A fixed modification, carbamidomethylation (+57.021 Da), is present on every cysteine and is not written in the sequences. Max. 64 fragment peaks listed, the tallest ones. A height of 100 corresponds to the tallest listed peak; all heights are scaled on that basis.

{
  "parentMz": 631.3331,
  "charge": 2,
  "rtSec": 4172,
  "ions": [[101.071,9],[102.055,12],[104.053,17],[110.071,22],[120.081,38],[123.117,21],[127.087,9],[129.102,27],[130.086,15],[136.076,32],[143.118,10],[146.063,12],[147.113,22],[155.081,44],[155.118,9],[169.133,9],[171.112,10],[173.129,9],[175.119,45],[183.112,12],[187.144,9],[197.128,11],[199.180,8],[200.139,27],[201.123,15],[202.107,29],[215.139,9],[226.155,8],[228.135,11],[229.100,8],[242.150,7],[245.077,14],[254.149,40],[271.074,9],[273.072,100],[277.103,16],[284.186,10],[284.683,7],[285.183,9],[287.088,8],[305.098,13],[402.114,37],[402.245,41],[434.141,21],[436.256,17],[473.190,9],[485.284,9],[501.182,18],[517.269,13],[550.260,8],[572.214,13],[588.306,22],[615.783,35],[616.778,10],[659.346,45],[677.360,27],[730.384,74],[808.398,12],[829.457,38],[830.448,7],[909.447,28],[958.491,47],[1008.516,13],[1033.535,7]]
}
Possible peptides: {"[+26.0157]-AGVVTMPEYLR": "likely"}
Marked peaks: 659.346 is y5-18, 175.119 is y1, 155.081 is b2, 254.149 is b3, 136.076 is immonium Y, 909.447 is y7, 677.360 is y5, 436.256 is b5-18, 104.053 is immonium M, 1008.516 is y8, 808.398 is y6, 102.055 is immonium E, 127.087 is a2, 226.155 is a3

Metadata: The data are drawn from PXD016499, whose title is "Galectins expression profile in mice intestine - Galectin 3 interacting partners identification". Sampled organism(s): Mus musculus. Sample details: strain: C57BL/6; material: jejunum enterocytes. Digestion of the proteins employed trypsin. Precursor fragmentation: HCD.